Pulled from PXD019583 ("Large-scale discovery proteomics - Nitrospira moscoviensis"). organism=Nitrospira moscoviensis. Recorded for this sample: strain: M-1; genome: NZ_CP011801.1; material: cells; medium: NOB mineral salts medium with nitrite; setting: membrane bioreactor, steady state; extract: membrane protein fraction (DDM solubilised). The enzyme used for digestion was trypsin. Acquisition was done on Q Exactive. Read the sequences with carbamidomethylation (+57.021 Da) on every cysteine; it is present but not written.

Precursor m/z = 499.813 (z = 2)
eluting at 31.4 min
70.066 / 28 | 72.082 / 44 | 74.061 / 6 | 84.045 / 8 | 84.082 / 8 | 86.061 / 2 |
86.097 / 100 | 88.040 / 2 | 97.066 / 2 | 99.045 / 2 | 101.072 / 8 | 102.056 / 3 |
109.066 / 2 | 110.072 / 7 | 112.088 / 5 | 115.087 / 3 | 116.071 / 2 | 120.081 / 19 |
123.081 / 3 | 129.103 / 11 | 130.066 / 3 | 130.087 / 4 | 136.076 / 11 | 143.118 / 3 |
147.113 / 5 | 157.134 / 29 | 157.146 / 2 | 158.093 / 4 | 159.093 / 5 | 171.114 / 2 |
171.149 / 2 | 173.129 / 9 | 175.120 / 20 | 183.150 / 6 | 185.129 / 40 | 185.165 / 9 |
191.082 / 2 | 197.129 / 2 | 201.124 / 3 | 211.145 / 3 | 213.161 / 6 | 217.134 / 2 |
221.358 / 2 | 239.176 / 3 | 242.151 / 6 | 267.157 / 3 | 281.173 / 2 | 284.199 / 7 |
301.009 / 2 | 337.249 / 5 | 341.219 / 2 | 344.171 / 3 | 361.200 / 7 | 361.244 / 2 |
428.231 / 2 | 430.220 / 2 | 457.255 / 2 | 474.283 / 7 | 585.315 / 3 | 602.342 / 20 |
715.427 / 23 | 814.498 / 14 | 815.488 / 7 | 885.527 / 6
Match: LAVLQLWR
Match confidence: 99%
PTMs: none | Chemical formula: C48H79N13O10 | Monoisotopic mass: 997.6073 Da | Share of listed intensity explained: 68% | Backbone bonds with an ion: 7 of 7 | Measured neutral mass: 997.611 Da
Annotated peaks: 175.120 y1+; 361.200 y2+; 474.283 y3+; 602.342 y4+; 715.427 y5+; 814.498 y6+; 885.527 y7+; 185.129 b2+; 284.199 b3+; 158.093 y1-NH3+; 344.171 y2-NH3+; 457.255 y3-NH3+; 585.315 y4-NH3+; 157.134 a2+; 143.118 int. AV-CO; 171.114 int. AV; 185.165 int. VL-CO; 213.161 int. VL; 242.151 int. LQ; 341.219 int. VLQ; 428.231 int. QLW; 72.082 immonium V; 84.045 immonium Q-NH3; 86.097 immonium L/I; 101.072 immonium Q; 112.088 immonium R-NH3; 159.093 immonium W